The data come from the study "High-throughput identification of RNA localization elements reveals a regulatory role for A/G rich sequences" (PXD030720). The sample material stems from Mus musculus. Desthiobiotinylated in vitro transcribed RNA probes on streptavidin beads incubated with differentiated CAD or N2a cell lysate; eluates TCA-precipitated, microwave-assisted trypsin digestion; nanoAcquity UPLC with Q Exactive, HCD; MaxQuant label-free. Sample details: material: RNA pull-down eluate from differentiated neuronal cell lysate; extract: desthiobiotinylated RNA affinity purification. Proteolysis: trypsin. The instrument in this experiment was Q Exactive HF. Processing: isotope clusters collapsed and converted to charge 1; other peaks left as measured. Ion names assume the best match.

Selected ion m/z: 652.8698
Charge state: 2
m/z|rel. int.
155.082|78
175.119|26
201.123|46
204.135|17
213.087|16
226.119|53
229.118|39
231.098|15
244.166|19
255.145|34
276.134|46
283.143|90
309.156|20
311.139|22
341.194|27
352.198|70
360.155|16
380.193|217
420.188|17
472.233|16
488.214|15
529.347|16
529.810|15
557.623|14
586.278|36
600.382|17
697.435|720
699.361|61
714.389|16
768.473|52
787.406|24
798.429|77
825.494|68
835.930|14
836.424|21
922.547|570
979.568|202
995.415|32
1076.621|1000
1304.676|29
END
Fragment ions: 175.119 (y1 +R), 529.347 (y5), 600.382 (y6 +A), 697.435 (y7 +P), 768.473 (y8 +A), 825.494 (y9 +G), 922.547 (y10 +P), 979.568 (y11 +G), 1076.621 (y12 +P), 229.118 (b2 +VE), 201.123 (a2), 155.082 (int PG), 226.119 (int PGA), 283.143 (int GPGA), 309.156 (int PGPG), 380.193 (int PGPGA)
Candidate: VEPGPGAPAAVLAR
P(correct): 0.99
Mods: none
Chemical formula: C58H97N17O17
Error: +0.2 ppm
Matched intensity: 83%
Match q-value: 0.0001
From protein: MAP7 domain-containing protein 1 (Map7d1, A2AJI0)
Residues: 7-20
Organism: Mus musculus
Order not shown by the fragments: V1-E2, A10-A13